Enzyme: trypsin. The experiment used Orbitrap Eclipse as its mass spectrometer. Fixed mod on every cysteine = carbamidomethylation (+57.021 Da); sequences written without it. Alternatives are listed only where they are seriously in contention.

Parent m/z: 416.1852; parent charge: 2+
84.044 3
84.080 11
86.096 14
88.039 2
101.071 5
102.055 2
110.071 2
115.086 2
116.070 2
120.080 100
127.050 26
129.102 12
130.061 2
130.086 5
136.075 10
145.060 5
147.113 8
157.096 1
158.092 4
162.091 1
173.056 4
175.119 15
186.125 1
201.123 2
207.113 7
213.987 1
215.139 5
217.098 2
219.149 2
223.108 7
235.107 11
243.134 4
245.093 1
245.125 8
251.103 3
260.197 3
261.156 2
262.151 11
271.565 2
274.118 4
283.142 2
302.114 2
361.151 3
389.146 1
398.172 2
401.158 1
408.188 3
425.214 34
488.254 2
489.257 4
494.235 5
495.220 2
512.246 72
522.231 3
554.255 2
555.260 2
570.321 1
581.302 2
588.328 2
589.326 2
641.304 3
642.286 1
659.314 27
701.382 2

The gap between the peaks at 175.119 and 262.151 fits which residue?
They sit 87.032 apart, and that matches serine (S) (residue mass 87.032).

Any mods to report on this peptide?
No, nothing to report.

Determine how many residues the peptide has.
7 amino acid residues.

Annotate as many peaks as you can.
ion	m/z
y1	175.119
y2	262.151
y3	425.214
y4	512.246
y5	659.314
b2	173.056
y1-NH3	158.092
y2-NH3	245.125
y3-NH3	408.188
y4-H2O	494.235
y4-NH3	495.220
y5-H2O	641.304
y5-NH3	642.286
b3-H2O	302.114
b4-H2O	389.146
a2	145.060
internal-FS-CO	207.113
internal-FS-H2O	217.098
internal-SY-CO	223.108
internal-FS	235.107
internal-SY	251.103
internal-FSY	398.172
imm(D)	88.039
imm(F)	120.080
imm(Y)	136.075

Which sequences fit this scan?
- GDFSYSR, almost certain